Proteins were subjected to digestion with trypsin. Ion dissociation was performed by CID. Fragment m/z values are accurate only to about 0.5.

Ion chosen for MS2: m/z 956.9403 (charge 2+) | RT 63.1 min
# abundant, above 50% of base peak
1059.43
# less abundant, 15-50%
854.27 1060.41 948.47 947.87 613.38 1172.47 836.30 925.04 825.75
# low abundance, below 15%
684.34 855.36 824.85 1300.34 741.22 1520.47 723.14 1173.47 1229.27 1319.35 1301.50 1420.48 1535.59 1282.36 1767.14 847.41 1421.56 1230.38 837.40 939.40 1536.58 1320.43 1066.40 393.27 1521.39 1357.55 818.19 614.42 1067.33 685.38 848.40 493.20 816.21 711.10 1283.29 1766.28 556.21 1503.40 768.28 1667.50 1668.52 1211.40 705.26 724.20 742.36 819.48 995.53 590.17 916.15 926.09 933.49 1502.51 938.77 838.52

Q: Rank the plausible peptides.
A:
  TYLDTM(+15.99)LPDYAGYM(+15.99)VK (prob. 99%)

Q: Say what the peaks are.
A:
ion	m/z
y(3)	393.27
y(4)	556.21
y(5)	613.38
y(6)	684.34
y(7)	847.41
y(9)	1059.43
y(10)	1172.47
y(11)	1319.35
y(12)	1420.48
y(13)	1535.59
y(13)^2	768.28
y(14)^2	824.85
b(4)	493.20
b(6)	741.22
b(7)	854.27
b(9)	1066.40
b(10)	1229.27
b(11)	1300.34
b(12)	1357.55
b(13)	1520.47
b(14)	1667.50
b(6)-18	723.14
b(7)-18	836.30
b(8)-18	933.49
b(10)-18	1211.40
b(11)-18	1282.36
b(13)-18	1502.51
precursor-18^2	947.87
y(5) iso1	614.42
y(6) iso1	685.38
b(6)-18 iso1	724.20
b(6) iso1	742.36
b(7)-18 iso1	837.40
y(7) iso1	848.40
b(7) iso1	855.36
y(9) iso1	1060.41
b(9) iso1	1067.33
y(10) iso1	1173.47
b(10) iso1	1230.38
b(11)-18 iso1	1283.29
b(11) iso1	1301.50
y(11) iso1	1320.43
y(12) iso1	1421.56
b(13) iso1	1521.39
y(13) iso1	1536.58
b(14) iso1	1668.52